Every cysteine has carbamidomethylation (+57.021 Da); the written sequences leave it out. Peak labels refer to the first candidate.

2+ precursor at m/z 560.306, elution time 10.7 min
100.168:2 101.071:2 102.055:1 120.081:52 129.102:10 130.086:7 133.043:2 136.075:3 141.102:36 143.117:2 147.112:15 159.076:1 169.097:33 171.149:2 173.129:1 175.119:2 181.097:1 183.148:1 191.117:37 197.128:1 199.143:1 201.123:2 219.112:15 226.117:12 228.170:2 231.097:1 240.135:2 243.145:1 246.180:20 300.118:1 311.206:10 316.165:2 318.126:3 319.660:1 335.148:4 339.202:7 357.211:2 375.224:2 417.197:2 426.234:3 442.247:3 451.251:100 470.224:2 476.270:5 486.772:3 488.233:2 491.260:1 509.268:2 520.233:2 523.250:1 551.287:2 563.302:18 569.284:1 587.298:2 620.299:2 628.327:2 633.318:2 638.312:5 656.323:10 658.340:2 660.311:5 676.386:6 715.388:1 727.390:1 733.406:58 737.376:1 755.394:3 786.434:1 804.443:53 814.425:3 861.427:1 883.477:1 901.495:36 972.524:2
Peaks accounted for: 147.112: y1 +K, 246.180: y2 +V, 375.224: y3 +E, 476.270: y4 +T, 563.302: y5 +S, 676.386: y6 +L, 733.406: y7 +G, 804.443: y8 +A, 901.495: y9 +P, 451.251: y9^2+, 972.524: y10 +A, 486.772: y10^2+, 219.112: b2 +FA, 316.165: b3 +P, 129.102: y1-H2O, 130.086: y1-NH3, 228.170: y2-H2O, 357.211: y3-H2O, 786.434: y8-H2O, 883.477: y9-H2O, 442.247: y9-H2O^2+, 191.117: a2, 141.102: AP-CO internal, 169.097: AP internal, 173.129: LS-CO internal, 201.123: LS internal, 226.117: PAG internal, 231.097: TE internal, 240.135: APA internal, 300.118: STE-H2O internal, 318.126: STE internal, 339.202: PAGL internal, 417.197: STEV internal, 426.234: PAGLS internal, 102.055: imm(E), 120.081: imm(F)
Match: FAPAGLSTEVK (99%)
Chemical formula: C51H82N12O16; Measured neutral mass: 1118.597 Da; Peptide ends: one end was not made by the enzyme; Order not shown by the fragments: none

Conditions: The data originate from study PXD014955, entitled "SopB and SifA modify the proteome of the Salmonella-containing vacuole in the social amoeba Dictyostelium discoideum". The study covers Dictyostelium discoideum and Salmonella enterica subsp. enterica serovar Typhimurium str. 14028S. Digestion of the proteins employed trypsin. Data were collected with HCD fragmentation on Q Exactive.